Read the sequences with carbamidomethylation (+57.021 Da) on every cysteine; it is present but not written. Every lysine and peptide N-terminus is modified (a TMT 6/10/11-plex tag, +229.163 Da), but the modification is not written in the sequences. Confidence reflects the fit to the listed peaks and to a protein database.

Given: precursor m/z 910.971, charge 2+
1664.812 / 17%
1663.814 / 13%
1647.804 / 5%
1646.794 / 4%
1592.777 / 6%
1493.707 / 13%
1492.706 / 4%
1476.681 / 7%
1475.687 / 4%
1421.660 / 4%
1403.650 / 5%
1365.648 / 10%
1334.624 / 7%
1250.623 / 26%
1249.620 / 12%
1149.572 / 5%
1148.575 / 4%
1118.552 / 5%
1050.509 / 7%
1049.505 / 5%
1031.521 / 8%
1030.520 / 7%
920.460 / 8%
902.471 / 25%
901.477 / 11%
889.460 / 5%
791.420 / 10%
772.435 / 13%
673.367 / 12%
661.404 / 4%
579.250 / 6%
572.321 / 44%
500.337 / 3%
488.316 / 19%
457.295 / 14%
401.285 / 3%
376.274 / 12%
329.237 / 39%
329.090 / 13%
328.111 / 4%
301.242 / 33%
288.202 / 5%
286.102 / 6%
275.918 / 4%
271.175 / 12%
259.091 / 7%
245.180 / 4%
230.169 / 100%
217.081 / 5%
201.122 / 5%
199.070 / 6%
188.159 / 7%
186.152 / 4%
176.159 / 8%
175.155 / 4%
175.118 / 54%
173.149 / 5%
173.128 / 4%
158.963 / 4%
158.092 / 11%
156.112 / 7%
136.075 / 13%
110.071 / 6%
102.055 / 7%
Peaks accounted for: cleaved tag at 230.17, y1 at 175.12, b3 at 572.32, b1 at 329.24, a1 at 301.24, y4 at 488.32, b2 at 457.30, b5 at 772.44, b4 at 673.37, y2-NH3 at 271.18, y11 at 1249.62, b6 at 901.48, y1-NH3 at 158.09, y7 at 791.42, b7 M+1 at 1031.52, y8 at 920.46, b7 at 1030.52, internal EE at 259.09, immonium E at 102.06, internal DT-H2O at 199.07, y9 at 1049.51, internal TV at 201.12, internal DT at 217.08, y2 at 288.20, internal TV-CO at 173.13, y13-NH3 at 1475.69, y10 at 1148.58, y13 at 1492.71, y3 at 401.29
Best hit: VQDTVEESSESILR (99%)
PTMs: only the fixed ones; Matched intensity: 63%; Bond coverage: 11 of 13; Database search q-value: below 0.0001; Protein match: Tyrosine-protein phosphatase non-receptor type 2 (Ptpn2, Q06180); Location: 332-345; Species: Mus musculus; Observed mass: 1819.927 Da; Order not shown by the fragments: S8-E10

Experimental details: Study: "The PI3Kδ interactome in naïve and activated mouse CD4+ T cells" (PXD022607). The sample was sourced from Mus musculus. The sample: material: CD4+ T cell blasts; extract: streptavidin affinity purification; mixed: p110δ-AviTag vs control pull-down, unstimulated vs TCR-stimulated. The enzyme used for digestion was trypsin. Precursors were fragmented using HCD; instrument: Q Exactive Plus.